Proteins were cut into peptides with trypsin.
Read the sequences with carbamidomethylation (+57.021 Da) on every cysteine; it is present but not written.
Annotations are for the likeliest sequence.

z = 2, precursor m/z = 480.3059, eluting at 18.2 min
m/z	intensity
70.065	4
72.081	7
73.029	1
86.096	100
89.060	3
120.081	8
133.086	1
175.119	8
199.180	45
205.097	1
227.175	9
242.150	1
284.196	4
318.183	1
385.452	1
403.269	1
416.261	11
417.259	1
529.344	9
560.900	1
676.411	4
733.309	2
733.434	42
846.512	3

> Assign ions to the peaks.
y1 +R (175.119); y4 +GLA (416.261); y5 +L (529.344); y6 +F (676.411); y7 +G (733.434); y8 +I (846.512); b2 +LI (227.175); b3 +G (284.196); a2 (199.180); GF internal (205.097); GLA internal (242.150); IGF internal (318.183); immonium L/I (86.096); immonium F (120.081); y4 isotope (417.259)

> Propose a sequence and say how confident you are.
LIGFLGLAR
Reliability: 99%
Also possible: none in contention

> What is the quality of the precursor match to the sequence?
Compared with the calculated m/z (480.3055), the error amounts to +0.9 ppm.

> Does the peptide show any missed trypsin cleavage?
No, none.

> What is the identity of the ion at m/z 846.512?
m/z 846.512: y8, the last 8 residues (IGFLGLAR), charge 1+.